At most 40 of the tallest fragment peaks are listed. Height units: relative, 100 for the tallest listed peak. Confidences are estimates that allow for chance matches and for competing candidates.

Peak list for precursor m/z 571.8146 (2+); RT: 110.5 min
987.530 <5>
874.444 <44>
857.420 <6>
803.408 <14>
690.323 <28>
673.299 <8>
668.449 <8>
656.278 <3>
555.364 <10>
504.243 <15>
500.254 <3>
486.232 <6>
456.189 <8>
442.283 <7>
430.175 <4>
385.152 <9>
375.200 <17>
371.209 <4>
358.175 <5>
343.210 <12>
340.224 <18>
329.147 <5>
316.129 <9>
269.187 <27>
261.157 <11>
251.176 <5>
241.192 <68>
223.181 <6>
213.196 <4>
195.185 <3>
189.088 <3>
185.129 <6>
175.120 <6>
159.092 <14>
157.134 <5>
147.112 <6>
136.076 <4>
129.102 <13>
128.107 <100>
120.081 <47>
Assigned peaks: 147.112 y1 +K; 261.157 y2 +N; 375.200 y3 +N; 504.243 y4 +E; 690.323 y5 +W; 803.408 y6 +L; 874.444 y7 +A; 987.530 y8 +I; 269.187 b2 +(ac)-LI; 340.224 b3 +A; 129.102 y1-H2O; 358.175 y3-NH3; 486.232 y4-H2O; 673.299 y5-NH3; 857.420 y7-NH3; 251.176 b2-H2O; 128.107 a1; 241.192 a2; 157.134 int. IA-CO; 185.129 int. IA; 316.129 int. WE; 371.209 int. ALW; 430.175 int. WEN; 500.254 int. ALWE; 159.092 imm(W)
Candidate sequences:
#1 (ac)-LIALWENNK (confidence 85%)
#2 none of these (confidence 15%)
PTMs: acetylation on the N-terminus | Monoisotopic mass: 1141.6132 Da | Intensity explained: 76% | Cleavages seen: 8 of 8 | Precursor neutral mass: 1141.615 Da | Stretches of unproven order: none

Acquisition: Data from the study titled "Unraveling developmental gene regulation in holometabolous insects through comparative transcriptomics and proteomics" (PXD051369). Sampled organism(s): Bombyx mori. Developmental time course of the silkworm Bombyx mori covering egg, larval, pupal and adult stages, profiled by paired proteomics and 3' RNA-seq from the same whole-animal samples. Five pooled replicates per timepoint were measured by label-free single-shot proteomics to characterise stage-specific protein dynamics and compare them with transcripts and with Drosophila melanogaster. For digestion, trypsin was used. Spectra from Orbitrap Exploris 480, fragmentation method HCD.